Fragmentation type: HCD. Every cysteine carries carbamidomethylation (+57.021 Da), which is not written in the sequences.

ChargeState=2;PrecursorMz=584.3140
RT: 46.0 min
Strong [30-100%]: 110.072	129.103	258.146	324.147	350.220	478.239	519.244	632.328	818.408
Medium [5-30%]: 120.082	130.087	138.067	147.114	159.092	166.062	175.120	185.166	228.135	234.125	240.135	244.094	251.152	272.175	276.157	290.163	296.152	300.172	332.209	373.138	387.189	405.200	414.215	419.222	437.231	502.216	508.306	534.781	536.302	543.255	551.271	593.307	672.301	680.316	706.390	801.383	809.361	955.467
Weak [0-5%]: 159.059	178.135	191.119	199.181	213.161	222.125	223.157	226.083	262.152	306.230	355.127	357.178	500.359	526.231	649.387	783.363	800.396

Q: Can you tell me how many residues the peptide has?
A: The peptide is 9 residues long.

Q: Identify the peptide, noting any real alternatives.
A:
#1 VLHWLNEEK - very strong

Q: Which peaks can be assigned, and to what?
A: 110.072 immonium H | 818.408 y6 | 632.328 y5 | 350.220 b3 | 478.239 y7^2 | 324.147 HW internal | 258.146 y2-H2O | 129.103 y1-H2O | 519.244 y4 | 276.157 y2 | 185.166 a2 | 332.209 b3-H2O | 130.087 y1-NH3 | 296.152 HW-CO internal | 955.467 y7 | 251.152 LH internal | 147.114 y1 | 387.189 y3-H2O | 272.175 WL-CO internal | 437.231 LHW internal | 159.092 immonium W | 244.094 NE internal | 373.138 NEE internal | 551.271 HWLN internal | 536.302 b4 | 405.200 y3 | 801.383 y6-NH3 | 300.172 WL internal | 502.216 y4-NH3 | 228.135 LN internal | 534.781 y8^2 | 414.215 WLN internal | 508.306 a4 | 357.178 LNE internal | 649.387 b5 | 226.083 NE-H2O internal | 223.157 LH-CO internal | 213.161 b2 | 800.396 y6-H2O | 355.127 NEE-H2O internal

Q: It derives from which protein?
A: Serine/threonine-protein phosphatase 6 regulatory subunit 2 (PPP6R2, O75170), residues 182 to 190.